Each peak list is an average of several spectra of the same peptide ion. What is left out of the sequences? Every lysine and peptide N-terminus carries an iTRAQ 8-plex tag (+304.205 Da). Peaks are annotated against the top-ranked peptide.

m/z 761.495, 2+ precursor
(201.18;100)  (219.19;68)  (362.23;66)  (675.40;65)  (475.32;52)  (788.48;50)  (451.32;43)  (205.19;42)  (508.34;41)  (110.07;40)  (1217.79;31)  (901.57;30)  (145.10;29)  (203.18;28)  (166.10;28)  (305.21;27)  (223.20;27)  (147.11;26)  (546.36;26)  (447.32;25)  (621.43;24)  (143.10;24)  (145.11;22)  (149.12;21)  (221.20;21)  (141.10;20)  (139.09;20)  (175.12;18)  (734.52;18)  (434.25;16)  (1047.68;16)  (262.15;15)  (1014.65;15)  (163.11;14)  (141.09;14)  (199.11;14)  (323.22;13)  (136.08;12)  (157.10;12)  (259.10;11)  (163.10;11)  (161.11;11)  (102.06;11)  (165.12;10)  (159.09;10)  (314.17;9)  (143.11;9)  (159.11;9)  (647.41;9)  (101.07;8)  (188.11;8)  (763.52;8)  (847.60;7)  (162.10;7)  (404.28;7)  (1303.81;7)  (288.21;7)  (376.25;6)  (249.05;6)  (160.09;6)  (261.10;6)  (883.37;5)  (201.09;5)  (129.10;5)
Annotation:
  451.32 y1
  508.34 y2
  621.43 y3
  734.52 y4
  847.60 y5
  1047.68 y7
  362.23 b1
  475.32 b2
  546.36 b3
  675.40 b4
  788.48 b5
  901.57 b6
  1014.65 b7
  447.32 a2
  647.41 a4
  314.17 IAE internal
  102.06 Imm-E
  305.21 tag ion
Top candidate: GIAEIIIGK
Est. probability: 99%
Other contenders: none
PTMs: only the fixed ones
Elemental formula: C56[13C]14H124N16[15N]2O18
Bonds covered: 8 of 8
Source protein: Replicative DNA helicase DnaB (dnaB, P0ACB0)
Protein's organism: Escherichia coli

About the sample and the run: organism=Escherichia coli. Acquired with HCD fragmentation.